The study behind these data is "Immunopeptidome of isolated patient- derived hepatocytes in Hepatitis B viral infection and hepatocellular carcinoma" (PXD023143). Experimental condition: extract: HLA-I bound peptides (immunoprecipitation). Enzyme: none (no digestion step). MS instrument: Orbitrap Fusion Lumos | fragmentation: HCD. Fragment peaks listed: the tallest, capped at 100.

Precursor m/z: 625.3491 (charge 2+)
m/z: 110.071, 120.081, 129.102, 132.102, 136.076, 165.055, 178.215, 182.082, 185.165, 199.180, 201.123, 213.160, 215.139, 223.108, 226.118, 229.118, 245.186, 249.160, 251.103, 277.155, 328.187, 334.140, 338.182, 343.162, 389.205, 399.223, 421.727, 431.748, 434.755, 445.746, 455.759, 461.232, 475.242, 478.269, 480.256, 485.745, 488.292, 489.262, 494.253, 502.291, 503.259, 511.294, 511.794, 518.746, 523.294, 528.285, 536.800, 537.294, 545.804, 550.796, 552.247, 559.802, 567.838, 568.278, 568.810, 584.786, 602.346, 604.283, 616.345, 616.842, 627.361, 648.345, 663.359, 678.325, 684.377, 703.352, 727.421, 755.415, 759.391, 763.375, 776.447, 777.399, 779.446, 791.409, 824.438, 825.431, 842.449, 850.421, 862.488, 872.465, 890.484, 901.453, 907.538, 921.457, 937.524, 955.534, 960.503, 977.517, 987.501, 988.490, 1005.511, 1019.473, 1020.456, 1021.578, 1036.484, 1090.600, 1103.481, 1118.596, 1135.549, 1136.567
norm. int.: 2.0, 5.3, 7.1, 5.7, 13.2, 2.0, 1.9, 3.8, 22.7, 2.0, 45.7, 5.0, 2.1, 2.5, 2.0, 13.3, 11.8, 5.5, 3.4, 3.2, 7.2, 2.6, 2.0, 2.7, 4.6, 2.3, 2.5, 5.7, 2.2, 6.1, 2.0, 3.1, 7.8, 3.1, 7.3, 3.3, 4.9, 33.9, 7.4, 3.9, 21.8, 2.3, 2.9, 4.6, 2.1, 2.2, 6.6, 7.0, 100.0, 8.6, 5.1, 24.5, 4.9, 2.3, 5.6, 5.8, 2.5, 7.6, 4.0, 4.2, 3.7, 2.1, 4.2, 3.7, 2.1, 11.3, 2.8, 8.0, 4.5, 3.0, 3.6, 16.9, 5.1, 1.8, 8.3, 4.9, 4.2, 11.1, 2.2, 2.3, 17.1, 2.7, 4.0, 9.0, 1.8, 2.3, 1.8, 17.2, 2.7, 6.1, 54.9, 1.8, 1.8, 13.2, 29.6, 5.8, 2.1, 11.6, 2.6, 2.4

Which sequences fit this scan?
DINKRGASYIL (0.99)

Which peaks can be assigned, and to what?
y1 (132.102), Imm-Y (136.076), a2 (201.123), b2 (229.118), y2 (245.186), b3 (343.162), b8++ (421.727), b9-H2O++ (494.253), y9-H2O++ (502.291), b9++ (503.259), y9++ (511.294), b10-H2O++ (550.796), b10++ (559.802), y10++ (567.838), precursor-H2O++ (616.345), precursor-NH3++ (616.842), b5 (627.361), b6 (684.377), a7 (727.421), b7 (755.415), y7 (779.446), b8-H2O (824.438), b8 (842.449), y8 (907.538), a9 (977.517), b9-H2O (987.501), b9-NH3 (988.490), b9 (1005.511), y9 (1021.578), a10 (1090.600), b10 (1118.596)

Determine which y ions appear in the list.
y1, y2, y7, y8, y9 and y10.